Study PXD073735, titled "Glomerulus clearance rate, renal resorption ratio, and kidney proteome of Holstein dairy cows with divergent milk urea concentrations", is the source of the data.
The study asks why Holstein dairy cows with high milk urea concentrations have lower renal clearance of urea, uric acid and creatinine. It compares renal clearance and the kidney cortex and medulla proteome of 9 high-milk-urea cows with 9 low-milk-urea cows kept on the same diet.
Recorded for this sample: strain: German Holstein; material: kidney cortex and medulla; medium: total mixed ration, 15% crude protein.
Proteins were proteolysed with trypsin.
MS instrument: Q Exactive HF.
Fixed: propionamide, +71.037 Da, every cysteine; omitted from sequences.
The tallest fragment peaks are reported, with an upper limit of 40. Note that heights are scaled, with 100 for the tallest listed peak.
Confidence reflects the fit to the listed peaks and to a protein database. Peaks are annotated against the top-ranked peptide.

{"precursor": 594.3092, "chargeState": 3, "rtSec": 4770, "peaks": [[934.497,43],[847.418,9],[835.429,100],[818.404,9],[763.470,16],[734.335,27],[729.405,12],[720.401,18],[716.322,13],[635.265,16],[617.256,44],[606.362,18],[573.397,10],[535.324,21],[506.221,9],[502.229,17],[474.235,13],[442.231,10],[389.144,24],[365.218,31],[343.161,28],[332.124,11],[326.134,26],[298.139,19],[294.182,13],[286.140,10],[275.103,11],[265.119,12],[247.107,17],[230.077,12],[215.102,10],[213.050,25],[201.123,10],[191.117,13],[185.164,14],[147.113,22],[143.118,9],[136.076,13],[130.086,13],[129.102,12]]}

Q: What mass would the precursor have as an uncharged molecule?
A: It comes to 1779.906 Da, via (m/z − 1.00728) × 3.

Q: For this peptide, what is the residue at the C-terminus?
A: Lysine, written K.

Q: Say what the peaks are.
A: y1-H2O at 129.102 | y1-NH3 at 130.086 | Imm-Y at 136.076 | y1 at 147.113 | internal-DV at 215.102 | internal-N(deam)N at 230.077 | a2 at 265.119 | b2-H2O at 275.103 | internal-GLD at 286.140 | y2 at 294.182 | b3-H2O at 332.124 | internal-GGLD at 343.161 | y3 at 365.218 | b4-H2O at 389.144 | internal-LVN(deam)N at 442.231 | b5-H2O at 502.229 | y5 at 535.324 | y6 at 606.362 | b6-H2O at 617.256 | b6 at 635.265 | b7-H2O at 716.322 | y7 at 720.401 | b7 at 734.335 | y8-NH3 at 818.404 | y8 at 835.429 | b8 at 847.418 | y9 at 934.497

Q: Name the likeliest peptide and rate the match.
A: EYGGLDVLVN(deam)NAGIAFK, 0.95 or EYGGLDVLVNN(deam)AGIAFK, 0.05

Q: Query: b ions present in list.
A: b6, b7 and b8.